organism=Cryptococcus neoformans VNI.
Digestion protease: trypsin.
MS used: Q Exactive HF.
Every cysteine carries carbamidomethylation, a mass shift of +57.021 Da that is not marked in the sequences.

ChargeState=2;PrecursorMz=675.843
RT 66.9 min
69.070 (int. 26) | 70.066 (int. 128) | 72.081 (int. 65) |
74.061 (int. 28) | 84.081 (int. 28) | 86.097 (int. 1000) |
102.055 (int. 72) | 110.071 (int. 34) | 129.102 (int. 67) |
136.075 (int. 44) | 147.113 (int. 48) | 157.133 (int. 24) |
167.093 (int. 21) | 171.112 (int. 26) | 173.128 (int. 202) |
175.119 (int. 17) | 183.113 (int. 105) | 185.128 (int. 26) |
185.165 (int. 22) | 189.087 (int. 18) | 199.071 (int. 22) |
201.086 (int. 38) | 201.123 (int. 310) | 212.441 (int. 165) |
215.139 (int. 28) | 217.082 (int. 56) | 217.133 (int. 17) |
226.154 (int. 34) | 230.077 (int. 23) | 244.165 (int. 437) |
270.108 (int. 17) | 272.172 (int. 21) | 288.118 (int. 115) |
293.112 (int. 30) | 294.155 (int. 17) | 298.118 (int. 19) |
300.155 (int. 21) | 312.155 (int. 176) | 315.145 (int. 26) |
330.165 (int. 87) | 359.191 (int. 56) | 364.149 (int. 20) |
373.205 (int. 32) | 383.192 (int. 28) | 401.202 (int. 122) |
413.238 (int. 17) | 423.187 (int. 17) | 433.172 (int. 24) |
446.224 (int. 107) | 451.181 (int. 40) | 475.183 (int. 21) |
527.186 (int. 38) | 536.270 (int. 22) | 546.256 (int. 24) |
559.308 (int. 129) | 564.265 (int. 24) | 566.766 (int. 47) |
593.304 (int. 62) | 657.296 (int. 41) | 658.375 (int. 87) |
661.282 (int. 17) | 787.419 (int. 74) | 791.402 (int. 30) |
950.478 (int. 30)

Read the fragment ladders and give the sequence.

Given a precursor m/z of 675.843 and a charge of 2+, the neutral mass equals 1349.671 Da.

With water plus a proton (19.018) as the starting point, the y ladder from the C-terminus reads:
y1 147.113: +128.095 = K
y2 244.165: +97.052 = P
y3 359.191: +115.026 = D
y4 446.224: +87.033 = S
y5 559.308: +113.084 = L/I
y6 658.375: +99.067 = V
y7 787.419: +129.044 = E
y8 950.478: +163.059 = Y
Mass difference, last y ion to MH+: 400.20 = an unresolved gap

Reading from the N-terminal end, the b series starts at a proton (1.007):
b2 201.123: +200.116 = a gap, perhaps L/I + S, or T + V
b3 330.165: +129.042 = E
b4 401.202: +71.037 = A
b5 564.265: +163.063 = Y

Putting the steps together: {200.116}EAYEVLSDPK. This is not a full sequence. Leu and Ile weigh the same, so both are written L.

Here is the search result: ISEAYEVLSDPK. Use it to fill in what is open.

Gap 200.116 -> IS (200.116)
Whole peptide: calculated 1349.671 Da, measured 1349.671.

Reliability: 0.99
Labelled peaks: 70.066 immonium P, 72.081 immonium V, 84.081 immonium K-NH3, 86.097 immonium L/I, 102.055 immonium E, 129.102 y1-H2O, 136.075 immonium Y, 147.113 y1, 173.128 a2, 183.113 b2-H2O, 189.087 int SE-CO, 199.071 int SE-H2O, 201.086 int EA, 201.123 b2, 217.082 int SE, 226.154 y2-H2O, 244.165 y2, 270.108 int SEA-H2O, 288.118 int SEA, 293.112 int YE, 312.155 b3-H2O, 330.165 b3, 359.191 y3, 364.149 int EAY, 373.205 a4, 383.192 b4-H2O, 401.202 b4, 446.224 y4, 451.181 int SEAY, 536.270 a5, 546.256 b5-H2O, 559.308 y5, 564.265 b5, 658.375 y6, 787.419 y7, 950.478 y8